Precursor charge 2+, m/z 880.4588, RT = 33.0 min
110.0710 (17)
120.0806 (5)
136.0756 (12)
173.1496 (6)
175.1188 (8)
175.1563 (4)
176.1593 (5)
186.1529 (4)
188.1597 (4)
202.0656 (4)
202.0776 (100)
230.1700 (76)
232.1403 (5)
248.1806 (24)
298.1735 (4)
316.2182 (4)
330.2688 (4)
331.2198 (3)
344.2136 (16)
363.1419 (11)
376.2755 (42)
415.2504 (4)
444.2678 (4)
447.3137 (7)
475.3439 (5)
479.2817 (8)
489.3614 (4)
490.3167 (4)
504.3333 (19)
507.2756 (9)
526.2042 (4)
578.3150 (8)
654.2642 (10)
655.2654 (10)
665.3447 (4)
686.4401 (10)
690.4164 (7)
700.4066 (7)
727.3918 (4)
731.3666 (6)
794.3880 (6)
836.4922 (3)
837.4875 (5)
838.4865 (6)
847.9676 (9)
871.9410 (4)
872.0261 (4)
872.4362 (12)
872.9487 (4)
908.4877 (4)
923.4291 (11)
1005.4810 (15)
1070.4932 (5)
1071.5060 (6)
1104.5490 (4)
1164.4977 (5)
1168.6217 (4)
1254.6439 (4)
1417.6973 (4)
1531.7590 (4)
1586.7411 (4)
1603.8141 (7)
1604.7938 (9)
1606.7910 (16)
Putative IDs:
- [TMT6plex]-NYASEEFWGAK[TMT6plex] | 99%
Calculated mass: 1758.8983 Da | Precursor error: +2.7 ppm | Explained intensity: 40% | Cleavages seen: 10 of 10 | Source protein: Tetratricopeptide repeat protein (EU348_00025, A0A411DH07) | Precursor neutral mass: 1758.903 Da | Peptide ends: one end was not made by the enzyme
Assignments:
y1 376.28
y2 447.31
y3 504.33
y4 690.42
y5 837.49
b1 344.21
b2 507.28
b3 578.32
b4 665.34
b5 794.39
b6 923.43
b7 1070.49
a1 316.22
a2 479.28
prec-NH3++ 871.94
F immonium 120.08
Y immonium 136.08
cleaved tag 230.17
b7 iso1 1071.51

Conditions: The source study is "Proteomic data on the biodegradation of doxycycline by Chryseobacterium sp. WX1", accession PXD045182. The sample was prepared from Chryseobacterium sp. P567. Recorded for this sample: strain: WX1; material: cells; time: 24 h; medium: doxycycline degradation medium. Digestion: trypsin. Run on Orbitrap Exploris 480, fragmented with HCD.